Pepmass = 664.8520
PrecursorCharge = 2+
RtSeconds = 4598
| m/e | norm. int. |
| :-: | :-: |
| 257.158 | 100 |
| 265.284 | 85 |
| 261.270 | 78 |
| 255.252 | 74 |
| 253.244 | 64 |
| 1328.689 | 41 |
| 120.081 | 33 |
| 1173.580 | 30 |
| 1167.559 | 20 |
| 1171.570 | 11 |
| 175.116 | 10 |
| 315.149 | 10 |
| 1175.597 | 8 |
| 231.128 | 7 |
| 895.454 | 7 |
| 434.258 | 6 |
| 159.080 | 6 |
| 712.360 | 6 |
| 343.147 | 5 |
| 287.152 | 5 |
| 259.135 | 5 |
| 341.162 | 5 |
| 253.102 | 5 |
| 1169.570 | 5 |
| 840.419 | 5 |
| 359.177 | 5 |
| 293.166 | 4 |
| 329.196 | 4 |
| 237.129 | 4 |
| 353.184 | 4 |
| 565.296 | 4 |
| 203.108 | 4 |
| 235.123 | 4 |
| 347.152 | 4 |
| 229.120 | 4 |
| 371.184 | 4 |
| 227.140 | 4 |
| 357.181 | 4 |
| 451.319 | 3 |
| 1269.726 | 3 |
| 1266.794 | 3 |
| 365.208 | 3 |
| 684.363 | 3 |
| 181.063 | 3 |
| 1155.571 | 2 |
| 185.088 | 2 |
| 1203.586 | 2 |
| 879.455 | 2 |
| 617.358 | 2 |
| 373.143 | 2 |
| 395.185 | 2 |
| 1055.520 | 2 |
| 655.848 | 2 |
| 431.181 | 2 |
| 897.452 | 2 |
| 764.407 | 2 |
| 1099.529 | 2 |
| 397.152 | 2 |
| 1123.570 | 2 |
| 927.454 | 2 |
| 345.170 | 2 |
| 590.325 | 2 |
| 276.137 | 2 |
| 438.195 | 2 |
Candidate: (tmtpro)-EMFQSAGVR
How sure: 99%
Modified residues: a TMTpro tag on the N-terminus | Theoretical neutral mass: 1327.6879 Da | Error: +1.2 ppm | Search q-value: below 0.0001 | Protein's organism: Cricetulus griseus | Precursor neutral mass: 1327.689 Da | Order taken from the database: A6-G7
Peak annotations: Imm-F 120.08, y1 175.12, y2-NH3 257.16, b1 434.26, b2 565.30, precursor-H2O²⁺ 655.85, a3 684.36, b3 712.36, y7 764.41, b4 840.42, y8 895.45, b5 927.45, b7 1055.52, precursor 1328.69

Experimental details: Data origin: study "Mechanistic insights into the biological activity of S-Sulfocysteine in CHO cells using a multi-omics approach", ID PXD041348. The sample originates from Cricetulus griseus. Conditions of this sample: run type: fraction series; strain: CHO-K1 GS; material: cells; extract: tryptic peptides, high pH reversed-phase fraction; fraction: fraction 3. enzyme=trypsin. The instrument in this experiment was timsTOF Pro.